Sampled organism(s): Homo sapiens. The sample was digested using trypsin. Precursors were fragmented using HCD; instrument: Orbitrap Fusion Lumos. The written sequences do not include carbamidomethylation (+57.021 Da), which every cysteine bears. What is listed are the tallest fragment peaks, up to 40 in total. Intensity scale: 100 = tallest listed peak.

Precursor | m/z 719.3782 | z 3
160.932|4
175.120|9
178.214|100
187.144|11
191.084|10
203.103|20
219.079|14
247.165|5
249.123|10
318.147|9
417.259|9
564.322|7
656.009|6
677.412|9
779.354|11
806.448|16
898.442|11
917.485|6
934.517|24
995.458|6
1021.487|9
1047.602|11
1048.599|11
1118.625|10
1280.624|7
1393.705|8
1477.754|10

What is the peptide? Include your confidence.
M(ox)AVTFIGNSTAIQELFK(gg)R [secure]

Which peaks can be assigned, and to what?
y1 175.120
a2 191.084
b2 219.079
b3 318.147
y2 417.259
y3 564.322
y4 677.412
y5 806.448
y6-NH3 917.485
y6 934.517
y7 1047.602
y7 iso1 1048.599
y8 1118.625
y12 1477.754

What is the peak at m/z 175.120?
Ion y1 is the peak at m/z 175.120: the last residue (R), charge 1+.

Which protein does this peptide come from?
Tubulin beta chain (TUBB, P07437), residues 363 to 380.

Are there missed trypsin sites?
None present.